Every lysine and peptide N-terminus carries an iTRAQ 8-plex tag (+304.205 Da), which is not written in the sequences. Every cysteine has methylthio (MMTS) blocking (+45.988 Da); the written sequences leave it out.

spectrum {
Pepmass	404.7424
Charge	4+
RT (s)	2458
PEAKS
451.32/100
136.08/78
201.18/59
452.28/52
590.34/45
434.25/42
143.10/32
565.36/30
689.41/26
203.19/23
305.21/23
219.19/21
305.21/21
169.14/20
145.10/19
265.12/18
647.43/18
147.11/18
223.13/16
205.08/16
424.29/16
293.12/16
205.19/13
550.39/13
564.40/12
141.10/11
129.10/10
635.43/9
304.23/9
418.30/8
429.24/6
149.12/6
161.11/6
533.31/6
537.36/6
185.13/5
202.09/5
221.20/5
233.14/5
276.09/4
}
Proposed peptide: EVGVYEALK, 0.99
Modifications: only the fixed ones; Formula: C60[13C]14H122N16[15N]2O21; Share of listed intensity explained: 40%; Source protein: Malate dehydrogenase, cytoplasmic (MDH1, P40925); Position in protein: 206-214; Taxon: Homo sapiens; Order not fixed by the main ion series: Y5-E6
Assignments: {"136.08": "imm. Y", "305.21": "cleaved tag", "434.25": "b1", "451.32": "y1", "533.31": "b2", "564.40": "y2", "590.34": "b3", "635.43": "y3", "689.41": "b4"}

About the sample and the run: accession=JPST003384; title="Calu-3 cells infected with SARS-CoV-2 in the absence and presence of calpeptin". organism=Homo sapiens. Conditions of this sample: strain: Calu-3; material: cells. The enzyme used for digestion was trypsin. Recorded on TripleTOF 5600.